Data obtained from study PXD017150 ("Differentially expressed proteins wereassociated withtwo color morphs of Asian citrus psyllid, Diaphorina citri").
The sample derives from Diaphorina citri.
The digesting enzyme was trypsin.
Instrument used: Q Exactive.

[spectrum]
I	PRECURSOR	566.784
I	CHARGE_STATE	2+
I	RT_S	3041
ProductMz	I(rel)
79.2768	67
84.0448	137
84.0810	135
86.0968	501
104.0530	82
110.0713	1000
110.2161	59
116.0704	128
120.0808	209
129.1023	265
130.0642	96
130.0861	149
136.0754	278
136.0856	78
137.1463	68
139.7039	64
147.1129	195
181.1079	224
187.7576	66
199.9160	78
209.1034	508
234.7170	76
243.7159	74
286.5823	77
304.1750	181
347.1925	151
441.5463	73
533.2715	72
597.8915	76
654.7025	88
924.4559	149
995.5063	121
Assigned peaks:
mz,ion
84.0810,imm K-NH3
86.0968,imm L/I
104.0530,imm M
110.0713,imm H
120.0808,imm F
129.1023,y1-H2O+
130.0861,y1-NH3+
147.1129,y1+
181.1079,a2+
209.1034,b2+
304.1750,b3-H2O+
347.1925,y3+
533.2715,y4+
995.5063,y8+
What it could be:
1. HALMFWGE[Methyl]K | high
Modified residues: methylation on E8
Chemical formula: C54H77N13O12S
Explained intensity: 69%
Backbone bonds with an ion: 5 of 8
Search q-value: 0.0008
Protein: Myosin regulatory light chain 2 (LOC103515034, A0A3Q0J580)
Protein positions: 85-93
Taxon: Diaphorina citri
Residues whose order the peaks leave open: L3-F5, G7-E8